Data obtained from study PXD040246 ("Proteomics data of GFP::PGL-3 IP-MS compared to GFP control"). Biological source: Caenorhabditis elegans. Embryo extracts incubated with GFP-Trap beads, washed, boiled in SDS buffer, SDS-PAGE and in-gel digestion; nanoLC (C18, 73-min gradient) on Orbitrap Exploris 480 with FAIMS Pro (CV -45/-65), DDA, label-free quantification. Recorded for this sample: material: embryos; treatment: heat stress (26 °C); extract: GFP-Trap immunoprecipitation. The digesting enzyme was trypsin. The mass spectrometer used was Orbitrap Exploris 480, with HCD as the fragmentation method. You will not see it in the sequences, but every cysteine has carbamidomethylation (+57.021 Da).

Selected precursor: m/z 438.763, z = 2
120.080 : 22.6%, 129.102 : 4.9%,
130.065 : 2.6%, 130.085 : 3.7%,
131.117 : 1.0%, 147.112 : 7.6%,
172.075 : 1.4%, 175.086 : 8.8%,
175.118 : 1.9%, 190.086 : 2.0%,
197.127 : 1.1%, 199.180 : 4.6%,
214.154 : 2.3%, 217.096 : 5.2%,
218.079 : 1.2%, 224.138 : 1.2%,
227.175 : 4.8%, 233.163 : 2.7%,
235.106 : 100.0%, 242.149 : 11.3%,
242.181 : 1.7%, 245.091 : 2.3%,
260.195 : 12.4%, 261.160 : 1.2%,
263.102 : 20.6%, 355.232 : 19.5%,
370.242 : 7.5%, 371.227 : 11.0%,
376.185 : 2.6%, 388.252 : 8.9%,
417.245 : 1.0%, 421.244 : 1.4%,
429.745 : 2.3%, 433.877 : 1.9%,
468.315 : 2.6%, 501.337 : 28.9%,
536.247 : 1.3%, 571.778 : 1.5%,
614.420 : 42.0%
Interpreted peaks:
147.112	y1
260.195	y2
388.252	y3
501.337	y4
614.420	y5
263.102	b2
376.185	b3
129.102	y1-H2O
130.085	y1-NH3
370.242	y3-H2O
371.227	y3-NH3
245.091	b2-H2O
235.106	a2
199.180	internal-LI-CO
214.154	internal-IQ-CO
227.175	internal-LI
233.163	internal-FL-CO
242.149	internal-IQ
261.160	internal-FL
355.232	internal-LIQ
468.315	internal-LIQI
120.080	F immonium
Match: DFLIQIK
Assignment confidence: 0.99
Molecular formula: C42H69N9O11 | Explained intensity: 90% | Cleavages seen: 5 of 6